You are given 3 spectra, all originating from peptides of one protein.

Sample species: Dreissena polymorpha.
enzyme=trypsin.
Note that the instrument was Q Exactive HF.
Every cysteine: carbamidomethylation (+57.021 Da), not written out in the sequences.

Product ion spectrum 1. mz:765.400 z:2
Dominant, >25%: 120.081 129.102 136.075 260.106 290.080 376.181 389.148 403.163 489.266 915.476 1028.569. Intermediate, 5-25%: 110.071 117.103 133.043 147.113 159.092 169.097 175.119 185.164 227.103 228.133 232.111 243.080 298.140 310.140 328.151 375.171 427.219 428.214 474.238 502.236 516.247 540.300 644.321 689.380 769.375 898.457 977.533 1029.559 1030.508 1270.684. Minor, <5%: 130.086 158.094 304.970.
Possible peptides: {"VCEILPETVINDK": 0.99}
Interpreted peaks: 915.476 [y8] | 389.148 [b3] | 260.106 [b2] | 129.102 [y1-H2O] | 290.080 [CE internal] | 403.163 [CEI internal] | 1028.569 [y9] | 489.266 [y4] | 376.181 [y3] | 427.219 [PETV internal] | 502.236 [b4] | 540.300 [PETVI internal] | 689.380 [y6] | 147.113 [y1] | 328.151 [PET internal] | 474.238 [a4] | 1270.684 [y11] | 228.133 [IN internal] | 133.043 [immonium C(cam)] | 232.111 [a2] | 310.140 [PET-H2O internal] | 516.247 [CEIL internal] | 898.457 [y8-NH3] | 227.103 [PE internal] | 130.086 [y1-NH3]

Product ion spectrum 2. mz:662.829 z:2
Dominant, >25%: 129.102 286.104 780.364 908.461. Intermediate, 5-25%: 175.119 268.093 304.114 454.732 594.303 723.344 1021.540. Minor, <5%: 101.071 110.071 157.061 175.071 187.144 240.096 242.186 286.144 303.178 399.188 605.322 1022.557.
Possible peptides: {"DSTLKGEYQQR": 0.99}
Interpreted peaks: 780.364 [y6] | 286.104 [b3-H2O] | 908.461 [y7] | 175.119 [y1] | 454.732 [y7++] | 594.303 [y4] | 1021.540 [y8] | 304.114 [b3] | 723.344 [y5] | 242.186 [LK internal] | 605.322 [y10++] | 399.188 [b4-H2O] | 303.178 [y2] | 101.071 [immonium Q] | 175.071 [a2]

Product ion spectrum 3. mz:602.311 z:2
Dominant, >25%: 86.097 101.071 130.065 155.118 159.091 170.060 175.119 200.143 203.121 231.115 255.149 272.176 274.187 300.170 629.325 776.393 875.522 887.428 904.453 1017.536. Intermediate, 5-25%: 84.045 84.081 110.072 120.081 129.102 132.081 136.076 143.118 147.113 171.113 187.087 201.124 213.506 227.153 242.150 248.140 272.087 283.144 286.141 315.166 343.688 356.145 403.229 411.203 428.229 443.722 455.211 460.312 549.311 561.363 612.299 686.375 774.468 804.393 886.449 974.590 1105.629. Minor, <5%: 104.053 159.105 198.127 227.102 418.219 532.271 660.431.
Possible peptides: {"WLQFPEEVR": 0.99}
Interpreted peaks: 629.325 [y5] | 904.453 [y7] | 272.176 [a2] | 776.393 [y6] | 159.091 [immonium W] | 86.097 [immonium L/I] | 175.119 [y1] | 1017.536 [y8] | 274.187 [y2] | 887.428 [y7-NH3] | 101.071 [immonium Q] | 300.170 [b2] | 315.166 [y5++] | 120.081 [immonium F] | 84.045 [immonium E-H2O] | 886.449 [y7-H2O] | 428.229 [b3] | 403.229 [y3] | 356.145 [PEE internal] | 242.150 [LQ internal] | 612.299 [y5-NH3] | 411.203 [b3-NH3] | 455.211 [PEEV internal] | 443.722 [y7-H2O++] | 532.271 [y4] | 227.102 [PE internal]

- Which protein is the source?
  Importin N-terminal domain-containing protein (DPMN_172139, A0A9D4IFS8).

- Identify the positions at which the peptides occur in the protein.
  DSTLKGEYQQR (69-79), WLQFPEEVR (80-88), VCEILPETVINDK (435-447).

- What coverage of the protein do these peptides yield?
  Residues covered: 33; residues in the protein: 879; coverage: 4%.